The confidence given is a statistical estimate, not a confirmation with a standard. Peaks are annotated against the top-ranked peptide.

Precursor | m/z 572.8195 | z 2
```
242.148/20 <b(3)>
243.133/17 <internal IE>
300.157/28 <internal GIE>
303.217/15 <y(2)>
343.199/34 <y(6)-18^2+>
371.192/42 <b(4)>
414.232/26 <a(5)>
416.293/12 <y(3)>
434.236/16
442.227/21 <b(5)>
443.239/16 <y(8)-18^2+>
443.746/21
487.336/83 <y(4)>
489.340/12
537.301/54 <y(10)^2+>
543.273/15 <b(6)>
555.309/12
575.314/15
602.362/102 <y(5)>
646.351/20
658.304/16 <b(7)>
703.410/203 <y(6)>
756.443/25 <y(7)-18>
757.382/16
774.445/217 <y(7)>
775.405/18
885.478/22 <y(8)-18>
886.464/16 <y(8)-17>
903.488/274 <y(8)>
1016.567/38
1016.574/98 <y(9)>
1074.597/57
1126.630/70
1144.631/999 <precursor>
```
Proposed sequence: AGIEATDALRK (99%)
PTMs: none
Chemical formula: C48H85N15O17
Calculated monoisotopic mass: 1143.6248 Da
Mass error: -0.3 ppm
Cleavages seen: 9 of 10
Protein: Acetyl-coenzyme A synthetase (acsA, Q9A2I0)
Organism: Caulobacter vibrioides
Observed mass: 1143.624 Da

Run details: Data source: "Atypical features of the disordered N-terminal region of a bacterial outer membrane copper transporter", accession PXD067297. Organism(s): Caulobacter vibrioides NA1000. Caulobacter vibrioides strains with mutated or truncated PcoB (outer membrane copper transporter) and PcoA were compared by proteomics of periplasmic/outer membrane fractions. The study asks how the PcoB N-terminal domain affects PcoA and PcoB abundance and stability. Sample conditions: strain: NA1000; medium: PYE. For digestion, trypsin was used. The experiment used timsTOF Pro as its mass spectrometer.